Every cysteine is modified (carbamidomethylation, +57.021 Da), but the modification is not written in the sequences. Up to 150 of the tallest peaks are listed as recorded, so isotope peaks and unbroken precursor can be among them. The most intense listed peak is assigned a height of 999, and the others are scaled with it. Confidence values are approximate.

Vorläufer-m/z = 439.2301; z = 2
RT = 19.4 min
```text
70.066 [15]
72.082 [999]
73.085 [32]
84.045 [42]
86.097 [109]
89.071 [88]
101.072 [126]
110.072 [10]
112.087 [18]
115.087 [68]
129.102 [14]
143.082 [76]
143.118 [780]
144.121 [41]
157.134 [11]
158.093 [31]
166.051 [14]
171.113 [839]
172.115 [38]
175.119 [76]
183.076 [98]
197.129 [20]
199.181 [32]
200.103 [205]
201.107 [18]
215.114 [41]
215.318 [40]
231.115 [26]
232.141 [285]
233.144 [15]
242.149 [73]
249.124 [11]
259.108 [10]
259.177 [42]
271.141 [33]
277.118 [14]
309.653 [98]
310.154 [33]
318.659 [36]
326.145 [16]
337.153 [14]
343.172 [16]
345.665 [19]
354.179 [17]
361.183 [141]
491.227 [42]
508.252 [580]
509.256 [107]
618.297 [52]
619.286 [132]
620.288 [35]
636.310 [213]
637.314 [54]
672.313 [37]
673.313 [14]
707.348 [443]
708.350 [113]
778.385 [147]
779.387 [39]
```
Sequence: VAAQFEGR (0.99)
Formula: C38H60N12O12
Theoretical neutral mass: 876.4454 Da
Backbone bonds with an ion: 7 of 7
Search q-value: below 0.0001
Taxon: Frankia alni
Identified fragments: 72.08 = imm. V, 171.11 = b2, 143.12 = a2, 508.25 = y4, 707.35 = y6, 232.14 = y2, 636.31 = y5, 200.10 = internal-AQ, 778.39 = y7, 361.18 = y3, 619.29 = y5-NH3, 101.07 = imm. Q, 708.35 = y6 M+1, 509.26 = y4 M+1, 309.65 = y5-H2O^2+, 143.08 = internal-AA, 175.12 = y1, 242.15 = b3, 115.09 = internal-AA-CO, 637.31 = y5 M+1, 618.30 = y5-H2O, 491.23 = y4-NH3, 84.05 = imm. E-H2O, 144.12 = a2 M+1, 215.11 = y2-NH3, 779.39 = y7 M+1, 172.12 = b2 M+1, 318.66 = y5^2+, 620.29 = y5-NH3 M+1, 271.14 = internal-AAQ, 310.15 = y5-H2O^2+ M+1, 73.09 = imm. V M+1, 158.09 = y1-NH3, 345.67 = y6-NH3^2+, 201.11 = internal-AQ M+1, 112.09 = imm. R-NH3, 354.18 = y6^2+, 343.17 = y3-H2O, 233.14 = y2 M+1, 277.12 = internal-FE, 249.12 = internal-FE-CO, 259.11 = internal-FE-H2O

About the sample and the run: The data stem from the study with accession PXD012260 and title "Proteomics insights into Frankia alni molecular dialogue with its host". The sample comes from Frankia alni ACN14a. The sample: strain: ACN14a. enzyme=trypsin. Measurements were performed with Q Exactive as the instrument.